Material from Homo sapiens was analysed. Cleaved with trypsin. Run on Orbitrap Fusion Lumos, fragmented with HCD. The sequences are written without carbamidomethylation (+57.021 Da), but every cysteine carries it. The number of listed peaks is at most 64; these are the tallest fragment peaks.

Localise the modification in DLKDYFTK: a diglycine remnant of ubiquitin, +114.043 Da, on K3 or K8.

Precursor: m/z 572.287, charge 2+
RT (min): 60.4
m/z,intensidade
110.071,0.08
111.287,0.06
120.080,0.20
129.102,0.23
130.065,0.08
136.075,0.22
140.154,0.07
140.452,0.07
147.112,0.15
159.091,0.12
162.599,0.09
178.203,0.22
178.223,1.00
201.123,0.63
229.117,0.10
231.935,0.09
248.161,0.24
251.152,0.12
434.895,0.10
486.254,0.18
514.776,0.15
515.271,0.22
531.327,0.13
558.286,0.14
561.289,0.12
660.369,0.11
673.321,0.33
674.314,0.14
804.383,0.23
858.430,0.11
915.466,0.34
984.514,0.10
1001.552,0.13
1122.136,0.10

Modified at K3: DLK[GG]DYFTK. K3, not K8, is consistent with y1 at 147.112, y2 at 248.161 and y5 at 673.321.

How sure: 0.99
Labelled peaks: 120.080 (F immonium), 129.102 (y1-H2O), 136.075 (Y immonium), 147.112 (y1), 201.123 (a2), 229.117 (b2), 248.161 (y2), 514.776 (y7²⁺), 558.286 (y4), 673.321 (y5), 915.466 (y6)